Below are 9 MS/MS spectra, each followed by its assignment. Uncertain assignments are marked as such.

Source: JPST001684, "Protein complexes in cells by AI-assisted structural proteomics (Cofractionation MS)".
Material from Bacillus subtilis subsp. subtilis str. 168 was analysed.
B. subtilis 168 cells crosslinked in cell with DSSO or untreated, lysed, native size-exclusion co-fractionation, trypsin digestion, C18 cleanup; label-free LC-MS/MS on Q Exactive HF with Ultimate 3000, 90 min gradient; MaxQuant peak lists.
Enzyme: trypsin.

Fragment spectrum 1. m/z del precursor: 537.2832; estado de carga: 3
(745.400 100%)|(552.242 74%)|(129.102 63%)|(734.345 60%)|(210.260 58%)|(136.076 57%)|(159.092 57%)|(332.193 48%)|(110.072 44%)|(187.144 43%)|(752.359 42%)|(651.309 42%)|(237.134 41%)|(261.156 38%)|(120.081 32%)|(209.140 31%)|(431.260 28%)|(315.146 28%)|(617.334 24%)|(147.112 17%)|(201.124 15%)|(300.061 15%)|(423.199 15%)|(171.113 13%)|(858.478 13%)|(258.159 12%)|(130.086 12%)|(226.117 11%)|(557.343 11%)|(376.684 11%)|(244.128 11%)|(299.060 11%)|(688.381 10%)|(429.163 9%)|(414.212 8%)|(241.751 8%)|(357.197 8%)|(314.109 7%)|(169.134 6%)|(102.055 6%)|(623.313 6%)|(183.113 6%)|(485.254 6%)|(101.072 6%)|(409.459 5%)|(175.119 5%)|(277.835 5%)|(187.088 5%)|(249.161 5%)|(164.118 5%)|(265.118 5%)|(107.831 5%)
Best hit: HVGEEVTIGAWVANK
Conf.: 99%
Annotated peaks:
- y1, 147.112
- y2, 261.156
- y3, 332.193
- y4, 431.260
- y5, 617.334
- y6, 688.381
- y7, 745.400
- y8, 858.478
- b2, 237.134
- b4, 423.199
- b5, 552.242
- b6, 651.309
- b7, 752.359
- b7^2+, 376.684
- y1-18, 129.102
- y1-17, 130.086
- y2-17, 244.128
- b7-18, 734.345
- a2, 209.140
- a6, 623.313
- internal-IG, 171.113
- internal-VT-18, 183.113
- internal-VT, 201.124
- internal-GAW, 315.146
- internal-GAWV, 414.212
- immonium E, 102.055
- immonium H, 110.072
- immonium W, 159.092

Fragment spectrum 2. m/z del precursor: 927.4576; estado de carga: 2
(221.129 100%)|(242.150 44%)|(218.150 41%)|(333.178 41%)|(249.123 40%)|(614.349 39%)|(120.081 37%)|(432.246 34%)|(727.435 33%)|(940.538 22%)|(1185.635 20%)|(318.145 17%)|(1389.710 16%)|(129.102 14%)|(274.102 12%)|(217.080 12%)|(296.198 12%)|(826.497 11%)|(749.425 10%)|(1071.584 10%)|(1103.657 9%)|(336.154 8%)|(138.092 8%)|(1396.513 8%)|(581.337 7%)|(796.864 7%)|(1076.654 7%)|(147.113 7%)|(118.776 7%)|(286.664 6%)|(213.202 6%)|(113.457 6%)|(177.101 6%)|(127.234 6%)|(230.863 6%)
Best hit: (+42.01)-M(+15.99)KM(+15.99)DELEKVMIVEGK
Conf.: 80%
Annotated peaks:
- y1, 147.113
- y3, 333.178
- y4, 432.246
- b2, 318.145
- y1-18, 129.102

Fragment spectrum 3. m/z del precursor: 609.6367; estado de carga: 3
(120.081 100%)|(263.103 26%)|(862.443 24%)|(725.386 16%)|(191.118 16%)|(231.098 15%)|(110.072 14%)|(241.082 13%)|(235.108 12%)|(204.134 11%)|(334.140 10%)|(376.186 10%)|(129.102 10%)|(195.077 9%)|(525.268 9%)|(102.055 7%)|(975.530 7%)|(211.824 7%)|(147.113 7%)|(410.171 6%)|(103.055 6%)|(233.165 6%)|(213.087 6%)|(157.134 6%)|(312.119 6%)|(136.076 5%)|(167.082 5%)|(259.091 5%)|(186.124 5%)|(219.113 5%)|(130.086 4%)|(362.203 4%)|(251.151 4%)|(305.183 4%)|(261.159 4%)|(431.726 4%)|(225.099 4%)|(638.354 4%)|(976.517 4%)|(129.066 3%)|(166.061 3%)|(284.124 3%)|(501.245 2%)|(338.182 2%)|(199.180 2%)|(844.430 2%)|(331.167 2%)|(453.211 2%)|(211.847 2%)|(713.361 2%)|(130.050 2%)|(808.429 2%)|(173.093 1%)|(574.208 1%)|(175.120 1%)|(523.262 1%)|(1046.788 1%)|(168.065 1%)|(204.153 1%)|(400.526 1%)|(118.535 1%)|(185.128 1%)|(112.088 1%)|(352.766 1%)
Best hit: EEAFDFLIHSLYGTGK
Conf.: 99%
Annotated peaks:
- y1, 147.113
- y2, 204.134
- y3, 305.183
- y4, 362.203
- y5, 525.268
- y6, 638.354
- y7, 725.386
- y8, 862.443
- y8^2+, 431.726
- y9, 975.530
- b2, 259.091
- y1-18, 129.102
- y1-17, 130.086
- y2-18, 186.124
- y4-17^2+, 173.093
- y8-18, 844.430
- b2-18, 241.082
- b3-18, 312.119
- a1, 102.055
- a2, 231.098
- internal-AF-28, 191.118
- internal-AF, 219.113
- internal-HS, 225.099
- internal-FL-28, 233.165
- internal-FD-28, 235.108
- internal-IH, 251.151
- internal-FL, 261.159
- internal-FD, 263.103
- internal-AFD, 334.140
- internal-IHS, 338.182
- internal-DFL, 376.186
- internal-FDF, 410.171
- internal-HSLY, 501.245
- immonium H, 110.072
- immonium F, 120.081
- immonium Y, 136.076

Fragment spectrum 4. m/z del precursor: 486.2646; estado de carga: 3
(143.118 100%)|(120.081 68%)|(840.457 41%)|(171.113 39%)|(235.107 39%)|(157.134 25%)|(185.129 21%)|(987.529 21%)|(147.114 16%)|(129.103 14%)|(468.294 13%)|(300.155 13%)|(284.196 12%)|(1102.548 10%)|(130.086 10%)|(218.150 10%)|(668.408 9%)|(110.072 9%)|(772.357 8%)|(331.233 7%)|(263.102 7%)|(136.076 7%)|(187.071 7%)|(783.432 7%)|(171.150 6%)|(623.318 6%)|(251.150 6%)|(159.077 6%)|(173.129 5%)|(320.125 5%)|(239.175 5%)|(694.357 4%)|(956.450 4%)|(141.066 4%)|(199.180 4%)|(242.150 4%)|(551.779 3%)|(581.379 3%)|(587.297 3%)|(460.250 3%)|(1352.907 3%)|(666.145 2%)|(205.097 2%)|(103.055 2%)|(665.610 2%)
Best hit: GLLADFGDSIHLAK
Conf.: 99%
Annotated peaks:
- y1, 147.114
- y2, 218.150
- y3, 331.233
- y4, 468.294
- y5, 581.379
- y6, 668.408
- y7, 783.432
- y8, 840.457
- y9, 987.529
- y10, 1102.548
- y10^2+, 551.779
- y11^2+, 587.297
- b2, 171.113
- b3, 284.196
- y1-18, 129.103
- y1-17, 130.086
- a2, 143.118
- internal-LA-28, 157.134
- internal-AD-28, 159.077
- internal-LA, 185.129
- internal-AD, 187.071
- internal-FG, 205.097
- internal-DF-28, 235.107
- internal-IH, 251.150
- internal-DF, 263.102
- internal-LAD, 300.155
- internal-DFG, 320.125
- immonium H, 110.072
- immonium F, 120.081

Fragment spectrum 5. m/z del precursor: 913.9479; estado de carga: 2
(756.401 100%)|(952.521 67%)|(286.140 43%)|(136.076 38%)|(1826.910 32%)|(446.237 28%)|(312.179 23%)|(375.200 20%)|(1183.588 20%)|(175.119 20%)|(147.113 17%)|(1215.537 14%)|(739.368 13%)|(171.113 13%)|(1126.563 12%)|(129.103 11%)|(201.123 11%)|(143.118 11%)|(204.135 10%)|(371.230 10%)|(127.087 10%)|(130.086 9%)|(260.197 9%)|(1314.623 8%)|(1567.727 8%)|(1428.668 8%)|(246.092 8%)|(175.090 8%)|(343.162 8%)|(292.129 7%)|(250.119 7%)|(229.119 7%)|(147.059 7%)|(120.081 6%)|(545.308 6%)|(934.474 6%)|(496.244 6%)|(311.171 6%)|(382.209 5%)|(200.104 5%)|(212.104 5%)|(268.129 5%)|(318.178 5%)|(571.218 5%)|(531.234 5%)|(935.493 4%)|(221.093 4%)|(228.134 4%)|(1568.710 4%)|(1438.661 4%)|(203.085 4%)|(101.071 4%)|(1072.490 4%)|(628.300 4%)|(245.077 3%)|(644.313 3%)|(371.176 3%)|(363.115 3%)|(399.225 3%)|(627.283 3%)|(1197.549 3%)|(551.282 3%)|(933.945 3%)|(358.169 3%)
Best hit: GLDINMGC[+71.0371]PVPNVAGNGK
Conf.: 90%
Annotated peaks:
- y1, 147.113
- y2, 204.135
- y3, 318.178
- y4, 375.200
- y5, 446.237
- y6, 545.308
- y8, 756.401
- y10, 952.521
- y11, 1126.563
- y12, 1183.588
- y13, 1314.623
- y14, 1428.668
- b2, 171.113
- b3, 286.140
- b4, 399.225
- b6, 644.313
- y1-18, 129.103
- y1-17, 130.086
- y4-17, 358.169
- y8-17, 739.368
- y10-17, 935.493
- b3-18, 268.129
- b5-17, 496.244
- b6-17, 627.283
- a2, 143.118
- a4, 371.230
- internal-LD-28, 201.123
- internal-PN, 212.104
- internal-IN, 228.134
- internal-LD, 229.119
- internal-NM, 246.092
- internal-VPN, 311.171
- internal-DIN, 343.162
- internal-MGC[+71.0371], 363.115
- internal-C[+71.0371]PV, 371.176
- internal-PNVA, 382.209

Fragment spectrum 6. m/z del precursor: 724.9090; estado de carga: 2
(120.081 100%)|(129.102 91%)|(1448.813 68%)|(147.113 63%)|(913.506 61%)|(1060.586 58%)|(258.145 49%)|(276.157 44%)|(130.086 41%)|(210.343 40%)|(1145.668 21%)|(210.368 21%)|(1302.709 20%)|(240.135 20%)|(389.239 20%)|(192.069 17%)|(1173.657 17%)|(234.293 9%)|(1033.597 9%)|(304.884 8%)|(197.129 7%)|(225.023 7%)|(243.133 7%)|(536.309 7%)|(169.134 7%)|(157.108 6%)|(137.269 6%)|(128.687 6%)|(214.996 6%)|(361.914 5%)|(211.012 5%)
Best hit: RLALETGTAFIEK
Conf.: 90%
Annotated peaks:
- y1, 147.113
- y2, 276.157
- y3, 389.239
- y4, 536.309
- b9, 913.506
- b10, 1060.586
- b11, 1173.657
- b12, 1302.709
- y1-18, 129.102
- y1-17, 130.086
- y2-18, 258.145
- a11, 1145.668
- p, 1448.813
- internal-LE, 243.133
- immonium F, 120.081

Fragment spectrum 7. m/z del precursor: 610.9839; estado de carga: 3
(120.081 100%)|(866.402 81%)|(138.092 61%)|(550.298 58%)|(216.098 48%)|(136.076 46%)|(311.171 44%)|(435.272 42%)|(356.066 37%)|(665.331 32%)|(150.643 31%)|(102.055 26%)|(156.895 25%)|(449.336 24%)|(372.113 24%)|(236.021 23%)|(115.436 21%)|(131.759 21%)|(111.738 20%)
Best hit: TSRFVNERMHANIQK
Conf.: 60%
Annotated peaks:
- y2^2+, 138.092
- b11^2+, 665.331
- immonium E, 102.055
- immonium F, 120.081

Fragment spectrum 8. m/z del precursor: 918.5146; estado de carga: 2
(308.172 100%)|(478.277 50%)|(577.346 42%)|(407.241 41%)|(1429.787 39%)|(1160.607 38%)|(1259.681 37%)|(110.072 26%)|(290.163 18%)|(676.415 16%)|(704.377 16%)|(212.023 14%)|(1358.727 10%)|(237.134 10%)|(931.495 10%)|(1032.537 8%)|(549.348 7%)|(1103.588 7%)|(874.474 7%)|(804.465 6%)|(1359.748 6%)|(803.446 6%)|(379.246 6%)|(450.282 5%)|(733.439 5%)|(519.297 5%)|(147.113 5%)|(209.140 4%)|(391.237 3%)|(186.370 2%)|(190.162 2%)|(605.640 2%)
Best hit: GLHVAVVGATGAVGQQMLK
Conf.: 99%
Annotated peaks:
- y1, 147.113
- y3, 391.237
- y4, 519.297
- y6, 704.377
- y7, 803.446
- y8, 874.474
- y9, 931.495
- y11, 1103.588
- y12, 1160.607
- y13, 1259.681
- y15, 1429.787
- b3, 308.172
- b4, 407.241
- b5, 478.277
- b6, 577.346
- b7, 676.415
- b8, 733.439
- b9, 804.465
- b3-18, 290.163
- a4, 379.246
- a5, 450.282
- a6, 549.348
- internal-HV-28, 209.140
- internal-HV, 237.134
- immonium H, 110.072

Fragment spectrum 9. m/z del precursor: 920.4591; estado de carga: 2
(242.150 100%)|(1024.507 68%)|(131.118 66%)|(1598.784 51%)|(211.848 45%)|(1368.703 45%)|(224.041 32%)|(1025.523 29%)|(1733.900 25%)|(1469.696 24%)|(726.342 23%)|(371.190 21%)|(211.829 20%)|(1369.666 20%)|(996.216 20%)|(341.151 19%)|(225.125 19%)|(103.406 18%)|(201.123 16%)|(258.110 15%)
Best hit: IQETSGSIANLFSETSR
Conf.: 90%
Annotated peaks:
- y6, 726.342
- y9, 1024.507
- y14, 1469.696
- y15, 1598.784
- b2, 242.150
- b3, 371.190
- b2-17, 225.125
- internal-SI, 201.123
- internal-QE, 258.110